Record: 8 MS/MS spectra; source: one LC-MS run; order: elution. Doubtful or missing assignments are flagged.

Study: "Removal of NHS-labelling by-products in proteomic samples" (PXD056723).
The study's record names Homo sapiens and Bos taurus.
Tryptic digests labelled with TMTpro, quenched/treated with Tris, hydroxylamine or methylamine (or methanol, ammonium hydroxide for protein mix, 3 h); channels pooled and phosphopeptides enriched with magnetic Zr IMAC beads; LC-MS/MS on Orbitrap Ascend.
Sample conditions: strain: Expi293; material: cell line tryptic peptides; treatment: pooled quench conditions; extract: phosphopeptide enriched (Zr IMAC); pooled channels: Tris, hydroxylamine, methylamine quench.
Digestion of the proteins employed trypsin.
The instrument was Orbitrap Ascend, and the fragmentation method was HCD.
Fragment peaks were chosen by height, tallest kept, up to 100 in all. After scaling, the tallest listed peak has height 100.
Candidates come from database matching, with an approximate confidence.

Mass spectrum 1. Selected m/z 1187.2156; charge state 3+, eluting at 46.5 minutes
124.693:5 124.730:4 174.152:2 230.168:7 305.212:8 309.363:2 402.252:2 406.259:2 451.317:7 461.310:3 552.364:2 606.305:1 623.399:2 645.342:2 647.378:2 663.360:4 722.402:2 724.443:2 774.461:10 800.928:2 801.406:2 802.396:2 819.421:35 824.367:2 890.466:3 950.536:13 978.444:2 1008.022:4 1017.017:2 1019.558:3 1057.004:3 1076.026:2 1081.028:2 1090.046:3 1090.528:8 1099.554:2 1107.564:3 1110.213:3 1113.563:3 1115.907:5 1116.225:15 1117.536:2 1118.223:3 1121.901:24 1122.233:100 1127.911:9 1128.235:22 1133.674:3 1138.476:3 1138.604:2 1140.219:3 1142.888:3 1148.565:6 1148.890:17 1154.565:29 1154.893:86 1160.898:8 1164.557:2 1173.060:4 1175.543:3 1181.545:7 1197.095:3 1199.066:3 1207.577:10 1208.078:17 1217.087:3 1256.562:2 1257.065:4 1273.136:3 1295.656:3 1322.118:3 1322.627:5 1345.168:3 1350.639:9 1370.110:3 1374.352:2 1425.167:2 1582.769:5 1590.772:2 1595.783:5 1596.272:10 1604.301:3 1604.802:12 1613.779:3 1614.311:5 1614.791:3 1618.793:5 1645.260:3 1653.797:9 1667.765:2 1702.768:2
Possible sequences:
1. (tmtpro)-RGEGDAPFSEPGTTS(ph)TQRPSS(ph)PETATK(tmtpro)	outside chance, 35%
2. (tmtpro)-RGEGDAPFSEPGT(ph)TSTQRPSS(ph)PETATK(tmtpro)	outside chance, 15%
3. (tmtpro)-RGEGDAPFSEPGTT(ph)STQRPSS(ph)PETATK(tmtpro)	outside chance, 15%
4. (tmtpro)-RGEGDAPFSEPGTTST(ph)QRPSS(ph)PETATK(tmtpro)	outside chance, 15%
Explained peaks (top candidate):
| m/z | ion |
|---|---|
| 305.21 | cleaved tag |
| 451.32 | y1 |
| 461.31 | b1 |
| 552.36 | y2 |
| 623.40 | y3 |
| 647.38 | b3 |
| 724.44 | y4 |
| 801.41 | b5-H2O |
| 802.40 | b5-NH3 |
| 819.42 | b5 |
| 890.47 | b6 |
| 950.54 | y6 |
| 1019.56 | y7-H3PO4 |
| 1081.03 | b18-H3PO4^2 |
| 1117.54 | y7 |
| 1154.57 | p-H3PO4^3 |
| 1154.89 | p-H3PO4^3+i |
| 1164.56 | y19-H3PO4^2 |
| 1173.06 | b20-H3PO4^2 |
| 1181.55 | p-NH3^3 |
| 1256.56 | b21-H3PO4^2 |
| 1257.07 | b21-H3PO4^2+i |
| 1322.12 | y22-H3PO4^2 |
| 1322.63 | y22-H3PO4^2+i |
| 1350.64 | b10 |

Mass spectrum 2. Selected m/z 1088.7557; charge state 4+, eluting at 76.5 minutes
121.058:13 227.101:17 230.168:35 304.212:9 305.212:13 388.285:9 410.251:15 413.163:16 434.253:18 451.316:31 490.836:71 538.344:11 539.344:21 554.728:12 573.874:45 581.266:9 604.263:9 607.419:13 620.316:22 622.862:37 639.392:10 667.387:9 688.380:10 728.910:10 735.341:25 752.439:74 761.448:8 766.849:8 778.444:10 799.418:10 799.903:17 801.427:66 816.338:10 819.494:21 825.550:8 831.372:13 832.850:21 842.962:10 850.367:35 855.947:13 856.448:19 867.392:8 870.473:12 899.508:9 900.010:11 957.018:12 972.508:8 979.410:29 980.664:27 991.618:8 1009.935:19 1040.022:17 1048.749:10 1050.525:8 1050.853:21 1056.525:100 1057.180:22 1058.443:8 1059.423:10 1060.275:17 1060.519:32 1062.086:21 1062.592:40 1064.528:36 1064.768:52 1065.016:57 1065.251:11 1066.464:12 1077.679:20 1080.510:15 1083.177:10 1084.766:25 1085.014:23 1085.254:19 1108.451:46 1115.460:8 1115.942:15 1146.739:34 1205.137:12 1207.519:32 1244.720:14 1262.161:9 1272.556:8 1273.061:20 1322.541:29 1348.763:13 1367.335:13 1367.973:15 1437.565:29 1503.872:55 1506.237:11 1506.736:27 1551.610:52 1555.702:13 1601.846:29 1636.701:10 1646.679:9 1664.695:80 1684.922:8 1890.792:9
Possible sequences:
1. (tmtpro)-EREES(ph)EDELEEANGNNPIDIEVDQNK(tmtpro)ESK(tmtpro)	probable, 90%
Molecular formula: C159[13C]21H291N42[15N]6O73P
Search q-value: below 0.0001
From protein: REST corepressor 1 (RCOR1, Q9UKL0)
Position in protein: 256-284
Stretches of unproven order: R2-N16, P17-I18, D23-K26
Explained peaks:
| m/z | ion |
|---|---|
| 305.21 | cleaved tag |
| 434.25 | b1 |
| 451.32 | y1 |
| 538.34 | y2 |
| 581.27 | b7-H3PO4^2 |
| 667.39 | y3 |
| 728.91 | y7^2 |
| 766.85 | b10-H3PO4^2 |
| 778.44 | y8^2 |
| 831.37 | b11-H3PO4^2 |
| 842.96 | y9^2 |
| 899.51 | y10^2 |
| 900.01 | y10^2+i |
| 957.02 | y11^2 |
| 1062.09 | y13^2 |
| 1062.59 | y13^2+i |
| 1066.46 | b16-H3PO4^2 |
| 1115.46 | b16^2 |
| 1684.92 | y9 |

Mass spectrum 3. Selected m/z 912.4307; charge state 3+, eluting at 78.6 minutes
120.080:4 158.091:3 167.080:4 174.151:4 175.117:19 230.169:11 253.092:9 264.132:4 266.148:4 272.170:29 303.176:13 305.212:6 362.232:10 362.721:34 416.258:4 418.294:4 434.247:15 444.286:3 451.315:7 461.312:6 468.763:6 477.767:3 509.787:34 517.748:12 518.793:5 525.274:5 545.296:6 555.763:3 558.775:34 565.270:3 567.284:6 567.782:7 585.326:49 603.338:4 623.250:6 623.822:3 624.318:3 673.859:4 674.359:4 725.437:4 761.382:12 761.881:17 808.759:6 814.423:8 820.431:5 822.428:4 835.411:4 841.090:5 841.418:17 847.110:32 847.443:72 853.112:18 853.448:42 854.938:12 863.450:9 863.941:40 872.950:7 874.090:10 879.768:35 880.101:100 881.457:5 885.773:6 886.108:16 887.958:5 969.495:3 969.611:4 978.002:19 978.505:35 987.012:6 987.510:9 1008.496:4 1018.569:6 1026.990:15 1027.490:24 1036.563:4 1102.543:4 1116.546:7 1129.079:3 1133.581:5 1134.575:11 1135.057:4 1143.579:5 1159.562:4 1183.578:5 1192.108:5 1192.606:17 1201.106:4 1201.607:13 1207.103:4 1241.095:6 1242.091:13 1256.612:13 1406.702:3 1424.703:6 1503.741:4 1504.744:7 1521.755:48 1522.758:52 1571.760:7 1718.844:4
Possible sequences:
1. (tmtpro)-GPGS(ph)PPRT(ph)PPAPGPPSFEEQLR	secure, 99%
Molecular formula: C109[13C]7H182N30[15N]2O40P2
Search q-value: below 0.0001
From protein: Ankyrin repeat domain-containing protein 13D (ANKRD13D, Q6ZTN6)
Position in protein: 549-570
Stretches of unproven order: P2-S4, P5-T8, P10-A11, P14-E18, Q20-L21
Explained peaks:
| m/z | ion |
|---|---|
| 120.08 | immonium F |
| 158.09 | y1-NH3 |
| 175.12 | y1 |
| 266.15 | int PPA |
| 305.21 | cleaved tag |
| 362.23 | b1 |
| 416.26 | y3 |
| 545.30 | y4 |
| 558.78 | b8-H3PO4^2 |
| 585.33 | b4-H3PO4 |
| 761.38 | y14^2 |
| 761.88 | y14^2+i |
| 879.77 | p-H3PO4^3 |
| 880.10 | p-H3PO4^3+i |
| 978.00 | y18-H3PO4^2 |
| 978.51 | y18-H3PO4^2+i |
| 1026.99 | y18^2 |
| 1027.49 | y18^2+i |
| 1102.54 | y9 |
| 1116.55 | b8-H3PO4 |
| 1159.56 | y10 |
| 1256.61 | y11 |
| 1406.70 | y13-H2O |
| 1424.70 | y13 |
| 1503.74 | y14-H2O |
| 1504.74 | y14-H2O+i |
| 1521.76 | y14 |
| 1522.76 | y14+i |

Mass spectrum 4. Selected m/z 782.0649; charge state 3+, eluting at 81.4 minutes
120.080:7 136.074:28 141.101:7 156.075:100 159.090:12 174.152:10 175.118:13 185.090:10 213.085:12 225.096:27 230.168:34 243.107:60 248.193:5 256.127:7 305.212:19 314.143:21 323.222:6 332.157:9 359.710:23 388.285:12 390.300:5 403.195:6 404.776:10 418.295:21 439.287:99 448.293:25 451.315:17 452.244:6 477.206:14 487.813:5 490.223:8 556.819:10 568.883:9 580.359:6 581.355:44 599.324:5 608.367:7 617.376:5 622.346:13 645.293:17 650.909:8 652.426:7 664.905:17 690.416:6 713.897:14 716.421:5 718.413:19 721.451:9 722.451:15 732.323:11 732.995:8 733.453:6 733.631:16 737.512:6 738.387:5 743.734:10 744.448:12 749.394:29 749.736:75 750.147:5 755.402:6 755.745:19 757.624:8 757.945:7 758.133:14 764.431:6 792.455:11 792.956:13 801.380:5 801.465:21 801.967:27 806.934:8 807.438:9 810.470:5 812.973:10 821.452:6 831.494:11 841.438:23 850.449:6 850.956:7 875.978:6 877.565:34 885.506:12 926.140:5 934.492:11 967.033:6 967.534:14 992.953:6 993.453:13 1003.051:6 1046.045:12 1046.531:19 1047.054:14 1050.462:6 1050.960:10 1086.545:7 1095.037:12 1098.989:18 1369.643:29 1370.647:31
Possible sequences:
1. (tmtpro)-K(tmtpro)AS(ph)PPSGLWSPAYASH	secure, 99%
Molecular formula: C92[13C]14H161N22[15N]4O31P
From protein: Nuclear pore membrane glycoprotein 210 (NUP210, Q8TEM1)
Position in protein: 1872-1887
Stretches of unproven order: P4-L8, P11-A12
Explained peaks:
| m/z | ion |
|---|---|
| 136.07 | immonium Y |
| 156.08 | y1 |
| 159.09 | immonium W |
| 225.10 | y2-H2O |
| 243.11 | y2 |
| 256.13 | int SPA |
| 305.21 | cleaved tag |
| 314.14 | y3 |
| 332.16 | int PAY |
| 403.20 | int PAYA |
| 404.78 | b2^2 |
| 439.29 | b3-H3PO4^2 |
| 452.24 | int PPSGL |
| 477.21 | y4 |
| 487.81 | b4-H3PO4^2 |
| 490.22 | int PAYAS |
| 608.37 | b7-H3PO4^2 |
| 645.29 | y6 |
| 664.91 | b8-H3PO4^2 |
| 713.90 | b8^2 |
| 732.32 | y7 |
| 737.51 | b1 |
| 757.95 | b9-H3PO4^2 |
| 801.47 | b10-H3PO4^2 |
| 801.97 | b10-H3PO4^2+i |
| 806.93 | b9^2 |
| 807.44 | b9^2+i |
| 841.44 | b10-H2O^2 |
| 850.45 | b10^2 |
| 850.96 | b10^2+i |
| 877.57 | b3-H3PO4 |
| 885.51 | b12-H3PO4^2 |
| 934.49 | b12^2 |
| 967.03 | b13-H3PO4^2 |
| 1086.55 | b15-NH3^2 |
| 1369.64 | y13 |
| 1370.65 | y13+i |

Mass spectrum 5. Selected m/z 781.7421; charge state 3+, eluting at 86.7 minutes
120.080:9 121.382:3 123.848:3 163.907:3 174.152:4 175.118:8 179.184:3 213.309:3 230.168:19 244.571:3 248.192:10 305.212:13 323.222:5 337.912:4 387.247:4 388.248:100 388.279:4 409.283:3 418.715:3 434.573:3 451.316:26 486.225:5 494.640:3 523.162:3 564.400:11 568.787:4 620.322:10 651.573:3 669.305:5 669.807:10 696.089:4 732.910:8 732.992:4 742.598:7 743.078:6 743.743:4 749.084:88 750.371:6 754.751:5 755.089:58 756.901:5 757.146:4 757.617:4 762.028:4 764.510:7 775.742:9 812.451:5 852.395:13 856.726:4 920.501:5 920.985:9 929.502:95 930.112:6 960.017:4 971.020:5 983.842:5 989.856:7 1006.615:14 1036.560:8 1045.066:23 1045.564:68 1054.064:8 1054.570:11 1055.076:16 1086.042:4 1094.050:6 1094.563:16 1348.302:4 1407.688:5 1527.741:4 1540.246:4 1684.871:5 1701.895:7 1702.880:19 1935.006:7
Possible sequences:
1. (tmtpro)-T(ph)PPRWAEDQNSLLK(tmtpro)	probable, 90%
Molecular formula: C89[13C]14H166N23[15N]4O32P
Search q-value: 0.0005
Stretches of unproven order: P2-R4, W5-D8, Q9-N10, S11-L12
Explained peaks:
| m/z | ion |
|---|---|
| 305.21 | cleaved tag |
| 418.72 | b4^2 |
| 451.32 | y1 |
| 486.23 | b1 |
| 564.40 | y2 |
| 620.32 | b8-H3PO4^2 |
| 669.31 | b8^2 |
| 749.08 | p-H3PO4^3 |
| 764.51 | y4 |
| 775.74 | p-H2O^3 |
| 920.50 | y13-H2O^2 |
| 920.99 | y13-NH3^2 |
| 929.50 | y13^2 |
| 1006.62 | y6 |

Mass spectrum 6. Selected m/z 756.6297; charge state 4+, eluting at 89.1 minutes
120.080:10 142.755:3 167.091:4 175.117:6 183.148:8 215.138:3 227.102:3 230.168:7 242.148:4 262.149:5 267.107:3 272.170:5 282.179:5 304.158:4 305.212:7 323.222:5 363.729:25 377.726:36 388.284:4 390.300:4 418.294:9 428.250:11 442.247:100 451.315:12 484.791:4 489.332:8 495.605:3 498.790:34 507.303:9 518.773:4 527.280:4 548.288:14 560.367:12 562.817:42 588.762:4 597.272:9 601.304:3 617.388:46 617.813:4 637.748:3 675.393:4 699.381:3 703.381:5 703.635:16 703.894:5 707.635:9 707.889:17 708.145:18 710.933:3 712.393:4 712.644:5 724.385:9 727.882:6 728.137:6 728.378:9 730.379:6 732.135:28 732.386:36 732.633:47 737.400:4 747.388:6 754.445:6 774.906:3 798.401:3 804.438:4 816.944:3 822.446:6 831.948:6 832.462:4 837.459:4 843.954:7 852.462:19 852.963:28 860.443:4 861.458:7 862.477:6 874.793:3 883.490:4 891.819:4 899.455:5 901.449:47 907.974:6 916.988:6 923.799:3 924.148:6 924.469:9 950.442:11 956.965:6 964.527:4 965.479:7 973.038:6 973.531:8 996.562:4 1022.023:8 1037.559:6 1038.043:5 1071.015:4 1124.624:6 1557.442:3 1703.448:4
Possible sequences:
1. (tmtpro)-LAAGHELQPLAIVDQRPSS(ph)RAS(ph)SR	outside chance, 35%
2. (tmtpro)-LAAGHELQPLAIVDQRPS(ph)SRAS(ph)SR	outside chance, 25%
3. (tmtpro)-LAAGHELQPLAIVDQRPS(ph)S(ph)RASSR	outside chance, 20%
Explained peaks (top candidate):
| m/z | ion |
|---|---|
| 175.12 | y1 |
| 242.15 | int LQ |
| 262.15 | y2 |
| 267.11 | int HE |
| 282.18 | int PLA |
| 305.21 | cleaved tag |
| 377.73 | b5^2 |
| 390.30 | a1 |
| 418.29 | b1 |
| 442.25 | b6^2 |
| 489.33 | b2 |
| 498.79 | b7^2 |
| 560.37 | b3 |
| 562.82 | b8^2 |
| 597.27 | y10-H3PO4^2 |
| 617.39 | b4 |
| 637.75 | y10-NH3^2 |
| 732.14 | p-H3PO4^4 |
| 732.39 | p-H3PO4^4+i |
| 732.63 | p-H3PO4^4+2i |
| 754.45 | b5 |
| 883.49 | b6 |
| 901.45 | y16-H3PO4^2 |
| 950.44 | y16^2 |
| 965.48 | y17-H3PO4^2 |
| 996.56 | b7 |
| 1022.02 | y18-H3PO4^2 |
| 1071.02 | y18^2 |
| 1124.62 | b8 |

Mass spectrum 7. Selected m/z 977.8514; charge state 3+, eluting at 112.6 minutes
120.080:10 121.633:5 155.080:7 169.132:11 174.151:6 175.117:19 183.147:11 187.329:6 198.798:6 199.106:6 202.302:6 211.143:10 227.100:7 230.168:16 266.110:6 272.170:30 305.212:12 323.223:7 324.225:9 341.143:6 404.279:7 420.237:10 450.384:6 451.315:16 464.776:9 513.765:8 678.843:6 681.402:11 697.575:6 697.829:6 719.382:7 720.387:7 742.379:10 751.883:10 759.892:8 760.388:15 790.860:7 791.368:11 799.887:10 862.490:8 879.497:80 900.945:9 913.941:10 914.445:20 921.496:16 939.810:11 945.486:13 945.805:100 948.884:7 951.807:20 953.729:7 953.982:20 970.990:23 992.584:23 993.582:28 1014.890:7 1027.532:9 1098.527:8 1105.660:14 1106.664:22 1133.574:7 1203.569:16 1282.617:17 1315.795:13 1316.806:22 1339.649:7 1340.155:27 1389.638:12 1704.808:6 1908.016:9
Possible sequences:
1. (tmtpro)-VRAS(ph)LDSAGGSGSSPILLPTPVVGGPR	favoured, 80%
2. (tmtpro)-VRASLDSAGGSGSS(ph)PILLPTPVVGGPR	outside chance, 5%
From protein: Rhotekin (RTKN, Q9BST9)
Position in protein: 229-255
Explained peaks (top candidate):
| m/z | ion |
|---|---|
| 175.12 | y1 |
| 272.17 | y2 |
| 305.21 | cleaved tag |
| 324.23 | int PIL |
| 404.28 | b1 |
| 464.78 | b6-H3PO4^2 |
| 513.77 | b6^2 |
| 681.40 | y7 |
| 759.89 | b14-H3PO4^2 |
| 760.39 | b14-H3PO4^2+i |
| 879.50 | y9 |
| 913.94 | b16^2 |
| 914.45 | b16^2+i |
| 921.50 | b17-H3PO4^2 |
| 992.58 | y10 |
| 993.58 | y10+i |
| 1105.66 | y11 |
| 1315.80 | y13 |

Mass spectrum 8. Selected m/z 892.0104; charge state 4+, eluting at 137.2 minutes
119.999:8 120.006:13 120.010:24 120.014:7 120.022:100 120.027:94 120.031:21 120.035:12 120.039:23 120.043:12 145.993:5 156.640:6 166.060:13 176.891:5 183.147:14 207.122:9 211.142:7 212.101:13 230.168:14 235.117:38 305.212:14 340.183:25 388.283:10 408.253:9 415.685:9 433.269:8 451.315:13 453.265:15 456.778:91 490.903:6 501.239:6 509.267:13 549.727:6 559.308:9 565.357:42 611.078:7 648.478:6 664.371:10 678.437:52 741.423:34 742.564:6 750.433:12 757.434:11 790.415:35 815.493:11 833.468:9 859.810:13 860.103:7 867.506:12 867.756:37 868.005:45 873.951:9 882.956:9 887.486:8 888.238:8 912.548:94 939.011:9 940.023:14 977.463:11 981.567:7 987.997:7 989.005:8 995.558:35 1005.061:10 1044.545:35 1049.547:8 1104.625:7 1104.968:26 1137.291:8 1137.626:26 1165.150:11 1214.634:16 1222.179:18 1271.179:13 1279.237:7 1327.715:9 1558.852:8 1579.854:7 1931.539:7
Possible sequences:
1. (tmtpro)-QGS(ph)FTIEK(tmtpro)PSPNIPIELIPHINK(tmtpro)	favoured, 80%
2. (tmtpro)-QGSFT(ph)IEK(tmtpro)PSPNIPIELIPHINK(tmtpro)	outside chance, 10%
Explained peaks (top candidate):
| m/z | ion |
|---|---|
| 305.21 | cleaved tag |
| 340.18 | int PIE |
| 408.25 | y4^2 |
| 433.27 | b1 |
| 451.32 | y1 |
| 453.27 | int IPIE |
| 456.78 | y5^2 |
| 509.27 | int PSPNI |
| 559.31 | b3-H3PO4 |
| 565.36 | y2 |
| 678.44 | y3 |
| 741.42 | b8-H3PO4^2 |
| 790.42 | b8^2 |
| 815.49 | y4 |
| 833.47 | b10-H3PO4^2 |
| 867.51 | p-H3PO4^4 |
| 867.76 | p-H3PO4^4+i |
| 868.01 | p-H3PO4^4+2i |
| 873.95 | b10-NH3^2 |
| 887.49 | p-H2O^4 |
| 912.55 | y5 |
| 939.01 | b12-H3PO4^2 |
| 988.00 | b12^2 |
| 995.56 | b13-H3PO4^2 |
| 1044.55 | b13^2 |
| 1049.55 | b7-H3PO4 |
| 1165.15 | b16-H3PO4^2 |